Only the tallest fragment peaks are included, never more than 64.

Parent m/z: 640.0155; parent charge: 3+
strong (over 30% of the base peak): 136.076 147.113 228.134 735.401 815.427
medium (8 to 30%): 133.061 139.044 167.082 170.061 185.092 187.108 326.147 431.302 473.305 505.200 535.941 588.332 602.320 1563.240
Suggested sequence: KTTGVDVNPSALFDVQVK, probability 90%
Molecular formula: C85H140N22O28
Calculated monoisotopic mass: 1917.0207 Da
Mass error: +2.0 ppm
Matched intensity: 61%
Bond coverage: 6 of 17
Order not fixed by the main ion series: K1-D6, V7-N8, P9-L12, V15-V17
Assignments: y1 (147.113), internal PS-H2O (167.082), internal PS (185.092), internal VQ (228.134), y4 (473.305), y5 (588.332), b6 (602.320), y6 (735.401), b8 (815.427)

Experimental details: Taxon: Sordaria macrospora. Conditions of this sample: material: mycelium, biotin affinity-enriched proteins; medium: Biomalt maize medium. Peptides were produced with trypsin as the protease. Analysis was carried out on Q Exactive HF. The peak lists were processed by MaxQuant, which moves fragments of known charge to their 1+ m/z.